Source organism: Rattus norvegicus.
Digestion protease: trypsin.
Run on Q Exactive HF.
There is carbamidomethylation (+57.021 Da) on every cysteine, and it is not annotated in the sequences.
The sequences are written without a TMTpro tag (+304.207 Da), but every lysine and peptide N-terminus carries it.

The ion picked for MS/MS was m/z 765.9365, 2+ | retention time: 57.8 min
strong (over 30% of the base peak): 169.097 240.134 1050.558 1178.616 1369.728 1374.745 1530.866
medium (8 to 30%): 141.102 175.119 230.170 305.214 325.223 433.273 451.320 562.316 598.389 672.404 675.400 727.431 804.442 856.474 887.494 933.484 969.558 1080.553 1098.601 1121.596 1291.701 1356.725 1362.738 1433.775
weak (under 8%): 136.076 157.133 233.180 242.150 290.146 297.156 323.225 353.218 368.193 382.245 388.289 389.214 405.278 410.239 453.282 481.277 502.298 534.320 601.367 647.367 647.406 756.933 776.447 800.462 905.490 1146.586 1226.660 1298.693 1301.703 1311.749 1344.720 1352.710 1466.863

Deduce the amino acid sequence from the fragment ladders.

The precursor has m/z 765.9365 and charge 2+, which gives a neutral mass of 1529.858 Da.

y ladder, starting at 19.018 for water plus a proton, read from the C-terminus:
y1 451.320: +432.302 = K(+304.21)
y2 598.389: +147.069 = F
y3 727.431: +129.042 = E
y4 856.474: +129.043 = E
y5 969.558: +113.084 = L/I
y6 1098.601: +129.043 = E
Last y ion to MH+: 432.26 = Q with the terminal +304.21

We read the b series from the N-terminus, starting from a proton (1.007):
b1 433.273: +432.266 = Q with the terminal +304.21
b2 562.316: +129.043 = E
b3 675.400: +113.084 = L/I
b4 804.442: +129.042 = E
b5 933.484: +129.042 = E
b6 1080.553: +147.069 = F
From the last b ion to the whole peptide (MH+, less water): 432.30 = K(+304.21)

The match is QELEEFK (calculated mass 1529.859 Da). Telling L from I takes more than these masses.

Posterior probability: 99%
Assigned peaks:
451.32	y1
598.39	y2
727.43	y3
856.47	y4
969.56	y5
1098.60	y6
433.27	b1
562.32	b2
675.40	b3
804.44	b4
933.48	b5
1080.55	b6
405.28	a1
534.32	a2
647.41	a3
776.45	a4
905.49	a5
756.93	precursor-H2O²⁺
1530.87	precursor
305.21	whole tag